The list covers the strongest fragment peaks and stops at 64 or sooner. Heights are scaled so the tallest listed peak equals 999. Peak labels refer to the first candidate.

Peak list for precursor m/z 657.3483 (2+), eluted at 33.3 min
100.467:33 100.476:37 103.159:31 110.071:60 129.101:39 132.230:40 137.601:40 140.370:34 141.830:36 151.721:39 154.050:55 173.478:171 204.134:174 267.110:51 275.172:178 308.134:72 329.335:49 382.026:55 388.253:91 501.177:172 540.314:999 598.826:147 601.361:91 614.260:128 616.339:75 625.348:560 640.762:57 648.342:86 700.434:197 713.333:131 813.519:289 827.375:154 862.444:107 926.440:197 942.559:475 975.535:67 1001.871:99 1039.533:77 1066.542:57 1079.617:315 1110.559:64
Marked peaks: 540.31 -> y(10)²⁺, 625.35 -> precursor-CH4SO²⁺, 942.56 -> y(9), 1079.62 -> y(10), 813.52 -> y(8), 700.43 -> y(7), 926.44 -> b(8), 275.17 -> y(3), 204.13 -> y(2), 501.18 -> b(4), 827.38 -> b(7), 713.33 -> b(6), 614.26 -> b(5), 862.44 -> b(8)-CH4SO, 601.36 -> y(6), 388.25 -> y(4), 648.34 -> precursor-H2O²⁺, 1039.53 -> b(9), 308.13 -> b(3)-CH4SO, 1110.56 -> b(10), 110.07 -> Imm-H, 267.11 -> HE internal, 129.10 -> y(1)-H2O
Sequence: SM[Oxidation]HELVNVLAGK
ID confidence: 0.99
Could also be: n/a
Modified residues: oxidation on M2
Explained intensity: 81%
Cleavages seen: 9 of 11
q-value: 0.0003
Observed mass: 1312.682 Da
Order taken from the database: S1-M2, G11-K12

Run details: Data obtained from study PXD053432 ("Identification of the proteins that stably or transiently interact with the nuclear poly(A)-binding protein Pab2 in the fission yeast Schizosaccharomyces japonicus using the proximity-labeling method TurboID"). Sample from Schizosaccharomyces japonicus. Experimental condition: material: vegetative cells; genotype: Pab2-TurboID fusion; treatment: bait: Pab2-TurboID proximity labeling; extract: streptavidin enrichment of biotinylated proteins. The proteins underwent trypsin digestion. Instrument used: Orbitrap Fusion. Fragmentation used: HCD.